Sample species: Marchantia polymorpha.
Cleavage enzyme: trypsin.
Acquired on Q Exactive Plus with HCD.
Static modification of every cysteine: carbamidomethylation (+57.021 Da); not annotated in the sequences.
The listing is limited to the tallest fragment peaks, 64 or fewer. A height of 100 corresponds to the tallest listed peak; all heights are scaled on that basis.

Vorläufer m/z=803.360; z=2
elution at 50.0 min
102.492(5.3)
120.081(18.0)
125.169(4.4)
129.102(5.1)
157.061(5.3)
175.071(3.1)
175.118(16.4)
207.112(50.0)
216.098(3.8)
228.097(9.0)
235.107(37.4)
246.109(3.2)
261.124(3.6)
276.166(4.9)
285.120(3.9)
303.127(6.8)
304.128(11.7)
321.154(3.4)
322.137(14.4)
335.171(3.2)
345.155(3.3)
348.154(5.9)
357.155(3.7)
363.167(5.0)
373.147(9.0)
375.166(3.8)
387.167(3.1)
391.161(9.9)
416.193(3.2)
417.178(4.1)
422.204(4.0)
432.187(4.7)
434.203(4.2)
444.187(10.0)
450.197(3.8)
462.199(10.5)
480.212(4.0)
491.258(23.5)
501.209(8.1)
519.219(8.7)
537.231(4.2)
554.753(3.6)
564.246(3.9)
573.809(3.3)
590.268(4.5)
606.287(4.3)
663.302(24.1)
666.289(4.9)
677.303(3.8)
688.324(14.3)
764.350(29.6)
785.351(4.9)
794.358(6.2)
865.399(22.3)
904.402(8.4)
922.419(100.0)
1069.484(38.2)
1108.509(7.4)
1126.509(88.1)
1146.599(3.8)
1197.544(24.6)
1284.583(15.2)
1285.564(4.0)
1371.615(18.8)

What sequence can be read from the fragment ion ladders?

Precursor neutral mass is 1604.705 Da (m/z 803.360, charge state 2+).

y ladder, starting at 19.018 for water plus a proton, read from the C-terminus:
y1 175.118: +156.100 = R
y2 276.166: +101.048 = T
y4 491.258: +215.092 = perhaps N + T, or Q + S (order unknown)
y5 606.287: +115.029 = D
y6 663.302: +57.015 = G
y7 764.350: +101.048 = T
y8 865.399: +101.049 = T
y9 922.419: +57.020 = G
y10 1069.484: +147.065 = F
y11 1126.509: +57.025 = G
y12 1197.544: +71.035 = A
y13 1284.583: +87.039 = S
y14 1371.615: +87.032 = S
Going from the last y ion to the whole peptide (MH+): 234.10 = perhaps A + Y, or F + S, or H + P (order unknown)

b ions, from the N-terminus, starting at a proton (1.007):
b2 235.107: +234.100 = perhaps A + Y, or F + S, or H + P (order unknown)
b3 322.137: +87.030 = S
b5 480.212: +158.075 = perhaps A + S, or G + T (order unknown)
b6 537.231: +57.019 = G

That gives (234.100 Da)SSAGFGTTGD(215.092 Da)TR; these steps do not settle the rest.

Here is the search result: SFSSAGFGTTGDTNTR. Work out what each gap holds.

234.100 = SF (calculated 234.100)
215.092 = TN (calculated 215.091)
Total: 1604.707 Da calculated, 1604.705 Da from the precursor.

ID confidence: 0.99
Ions assigned:
120.081 → Imm-F
157.061 → int SS-H2O
175.071 → int SS
175.118 → y1
207.112 → a2
216.098 → int TN
228.097 → int SSA-H2O
235.107 → b2
246.109 → int SSA
276.166 → y2
303.127 → int SSAG
304.128 → b3-H2O
322.137 → b3
363.167 → int SAGF
391.161 → b4-H2O
462.199 → b5-H2O
480.212 → b5
491.258 → y4
519.219 → b6-H2O
537.231 → b6
554.753 → y11-H2O^2+
590.268 → y12-H2O^2+
606.287 → y5
663.302 → y6
666.289 → b7-H2O
677.303 → y14-H2O^2+
764.350 → y7
794.358 → p-H2O^2+
865.399 → y8
904.402 → y9-H2O
922.419 → y9
1069.484 → y10
1108.509 → y11-H2O
1126.509 → y11
1197.544 → y12
1284.583 → y13
1371.615 → y14